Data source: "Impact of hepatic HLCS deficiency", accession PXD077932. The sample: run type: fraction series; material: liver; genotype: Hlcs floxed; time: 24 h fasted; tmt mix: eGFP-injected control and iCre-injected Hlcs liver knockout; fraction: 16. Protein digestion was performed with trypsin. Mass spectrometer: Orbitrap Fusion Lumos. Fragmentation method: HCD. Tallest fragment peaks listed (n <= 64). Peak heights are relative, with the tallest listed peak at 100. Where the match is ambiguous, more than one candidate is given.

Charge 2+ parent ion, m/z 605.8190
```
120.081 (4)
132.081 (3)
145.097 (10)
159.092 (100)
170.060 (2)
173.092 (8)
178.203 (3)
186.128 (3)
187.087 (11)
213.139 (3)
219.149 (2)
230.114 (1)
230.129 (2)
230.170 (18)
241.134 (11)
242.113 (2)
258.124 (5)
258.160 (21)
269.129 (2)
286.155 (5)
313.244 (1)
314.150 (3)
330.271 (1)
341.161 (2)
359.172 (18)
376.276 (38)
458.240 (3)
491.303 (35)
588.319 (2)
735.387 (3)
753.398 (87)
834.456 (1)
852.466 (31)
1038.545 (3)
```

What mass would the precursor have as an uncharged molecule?
By the relation M = (m/z − 1.00728) × 2, M is 1209.623 Da.

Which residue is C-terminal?
Lysine (K)

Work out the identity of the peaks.
y1 +K(+229.16) at 376.276, y2 +D at 491.303, y4 +FD at 753.398, y5 +V at 852.466, y6 +W at 1038.545, b2 +TA at 173.092, b3 +W at 359.172, b4 +V at 458.240, y3-18 at 588.319, y4-18 at 735.387, y5-18 at 834.456, b3-18 at 341.161, a2 at 145.097, internal AW-28 at 230.129, internal AW at 258.124, internal WV-28 at 258.160, internal WV at 286.155, imm F at 120.081, imm W at 159.092, intact tag at 230.170

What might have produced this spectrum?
{"TAWVFDDK(+229.16)": "99%"}